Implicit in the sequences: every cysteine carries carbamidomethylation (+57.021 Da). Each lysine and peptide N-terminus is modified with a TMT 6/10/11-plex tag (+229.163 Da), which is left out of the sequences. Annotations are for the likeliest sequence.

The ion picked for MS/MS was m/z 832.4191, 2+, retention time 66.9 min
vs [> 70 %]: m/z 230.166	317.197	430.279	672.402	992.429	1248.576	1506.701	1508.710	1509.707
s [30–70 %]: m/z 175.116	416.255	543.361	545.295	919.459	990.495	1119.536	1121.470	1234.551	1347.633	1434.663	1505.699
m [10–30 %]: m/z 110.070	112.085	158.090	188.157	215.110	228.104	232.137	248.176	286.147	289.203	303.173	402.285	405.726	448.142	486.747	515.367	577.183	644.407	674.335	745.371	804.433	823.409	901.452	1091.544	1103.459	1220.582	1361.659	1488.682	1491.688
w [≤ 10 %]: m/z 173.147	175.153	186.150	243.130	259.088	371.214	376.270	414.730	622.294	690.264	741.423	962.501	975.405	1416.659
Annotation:
* 175.116 = y1+
* 232.137 = y2+
* 303.173 = y3+
* 416.255 = y4+
* 545.295 = y5+
* 674.335 = y6+
* 745.371 = y7+
* 992.429 = y9+
* 1121.470 = y10+
* 1234.551 = y11+
* 1347.633 = y12+
* 317.197 = b1+
* 430.279 = b2+
* 543.361 = b3+
* 672.402 = b4+
* 919.459 = b6+
* 990.495 = b7+
* 1119.536 = b8+
* 1248.576 = b9+
* 1361.659 = b10+
* 158.090 = y1-NH3+
* 215.110 = y2-NH3+
* 286.147 = y3-NH3+
* 975.405 = y9-NH3+
* 1103.459 = y10-H2O+
* 901.452 = b6-H2O+
* 289.203 = a1+
* 402.285 = a2+
* 515.367 = a3+
* 644.407 = a4+
* 962.501 = a7+
* 1091.544 = a8+
* 1220.582 = a9+
* 823.409 = precursor-H2O++
* 243.130 = int(LE)
* 259.088 = int(EE)
* 448.142 = int(ECSA)
* 112.085 = immonium R-NH3
* 230.166 = tag ion
Peptide matches:
* SLLECSAEEIAGR: near certain, 99%
Theoretical neutral mass: 1662.8450 Da | Precursor error: -12.8 ppm | Organism: Mus musculus | Neutral mass: 1662.824 Da

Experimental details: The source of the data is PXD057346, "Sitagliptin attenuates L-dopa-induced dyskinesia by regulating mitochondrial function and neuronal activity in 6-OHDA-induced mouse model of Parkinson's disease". The sample originates from Mus musculus. Conditions of this sample: run type: fraction series; material: striatum; mixed conditions: vehicle + L-dopa and sitagliptin + L-dopa; fraction: fraction 09. Proteolysis: trypsin. Mass spectrometer: Orbitrap Exploris 240. Fragmentation method: HCD.